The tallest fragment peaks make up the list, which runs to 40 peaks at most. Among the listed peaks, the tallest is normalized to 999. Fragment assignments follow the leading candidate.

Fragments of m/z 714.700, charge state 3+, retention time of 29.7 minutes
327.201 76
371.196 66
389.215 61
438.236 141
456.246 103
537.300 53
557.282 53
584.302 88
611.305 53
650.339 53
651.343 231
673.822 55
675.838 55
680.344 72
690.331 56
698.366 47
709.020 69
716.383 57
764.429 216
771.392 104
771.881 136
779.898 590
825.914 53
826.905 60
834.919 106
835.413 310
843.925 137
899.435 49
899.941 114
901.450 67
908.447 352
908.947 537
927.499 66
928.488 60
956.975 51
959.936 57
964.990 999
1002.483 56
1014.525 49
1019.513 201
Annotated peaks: y3 +YQK at 438.236, y4 +V at 537.300, y5 +N at 651.343, y6 +L at 764.429, y7 +Y at 927.499, y12++ at 779.898, y13++ +Q at 843.925, y14++ +E at 908.447, y15++ +L at 964.990, y16++ +V at 1014.525, b3 +NVL at 327.201, b4 +E at 456.246, b5 +Q at 584.302, y12-NH3++ at 771.392, y13-H2O++ at 834.919, y13-NH3++ at 835.413, y14-H2O++ at 899.435, y14-NH3++ at 899.941, prec-NH3+++ at 709.020, internal PYK at 389.215, y14++ iso1 at 908.947
Proposed sequence: NVLEQPYKDQYLNVYQK
Posterior probability: 99%
Share of listed intensity explained: 77% | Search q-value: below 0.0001 | Precursor neutral mass: 2141.078 Da | Order taken from the database: P6-Q10, Y15-K17

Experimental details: Sample origin: Flavobacterium sp. F52. Enzyme used for proteolysis: trypsin. The mass spectrometer used for acquisition was Orbitrap Fusion.